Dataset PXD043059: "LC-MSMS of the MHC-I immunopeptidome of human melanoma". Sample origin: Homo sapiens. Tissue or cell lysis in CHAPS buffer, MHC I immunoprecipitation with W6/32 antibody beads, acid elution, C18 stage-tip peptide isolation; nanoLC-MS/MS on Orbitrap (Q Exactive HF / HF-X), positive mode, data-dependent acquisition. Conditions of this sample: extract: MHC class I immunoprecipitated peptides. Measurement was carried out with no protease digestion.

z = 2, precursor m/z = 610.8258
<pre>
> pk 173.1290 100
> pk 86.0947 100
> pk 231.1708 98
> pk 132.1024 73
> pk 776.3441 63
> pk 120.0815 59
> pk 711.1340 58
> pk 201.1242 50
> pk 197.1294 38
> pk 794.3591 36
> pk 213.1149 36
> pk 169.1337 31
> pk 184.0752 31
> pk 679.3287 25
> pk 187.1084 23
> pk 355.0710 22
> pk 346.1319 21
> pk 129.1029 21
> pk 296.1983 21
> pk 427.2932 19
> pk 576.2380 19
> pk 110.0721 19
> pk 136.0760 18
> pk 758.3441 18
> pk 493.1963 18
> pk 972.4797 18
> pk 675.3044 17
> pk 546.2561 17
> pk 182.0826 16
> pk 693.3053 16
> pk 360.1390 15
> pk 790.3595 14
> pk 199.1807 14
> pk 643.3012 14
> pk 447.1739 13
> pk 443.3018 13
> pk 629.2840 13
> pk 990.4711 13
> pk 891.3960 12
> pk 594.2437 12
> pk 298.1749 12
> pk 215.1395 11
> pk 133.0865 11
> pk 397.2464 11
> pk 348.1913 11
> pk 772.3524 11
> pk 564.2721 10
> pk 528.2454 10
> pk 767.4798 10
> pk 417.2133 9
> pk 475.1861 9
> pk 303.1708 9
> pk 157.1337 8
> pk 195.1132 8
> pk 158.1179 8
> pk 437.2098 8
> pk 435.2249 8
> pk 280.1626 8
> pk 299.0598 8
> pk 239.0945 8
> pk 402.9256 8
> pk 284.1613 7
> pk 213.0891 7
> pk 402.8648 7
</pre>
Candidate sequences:
1. SLFSEETPVVL (confidence 0.99)
PTMs: none
Chemical formula: C56H89N11O19
Calculated monoisotopic mass: 1219.6336 Da
Share of listed intensity explained: 60%
Backbone bonds with an ion: 8 of 10
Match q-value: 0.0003
Source protein: Renin receptor (ATP6AP2, O75787)
Residues: 115-125
Order not shown by the fragments: S1-L2, P8-V9
Assigned peaks:
m/z 86.0947: imm. L/I
m/z 120.0815: imm. F
m/z 132.1024: y1
m/z 169.1337: internal-PV-CO
m/z 173.1290: a2
m/z 197.1294: internal-PV
m/z 201.1242: b2
m/z 231.1708: y2
m/z 296.1983: internal-PVV
m/z 298.1749: internal-TPV
m/z 348.1913: b3
m/z 360.1390: internal-EET
m/z 397.2464: internal-TPVV
m/z 417.2133: b4-H2O
m/z 427.2932: y4
m/z 435.2249: b4
m/z 447.1739: internal-SEET
m/z 493.1963: internal-FSEE
m/z 546.2561: b5-H2O
m/z 564.2721: b5
m/z 675.3044: b6-H2O
m/z 693.3053: b6
m/z 776.3441: b7-H2O
m/z 794.3591: b7
m/z 972.4797: b9-H2O
m/z 990.4711: b9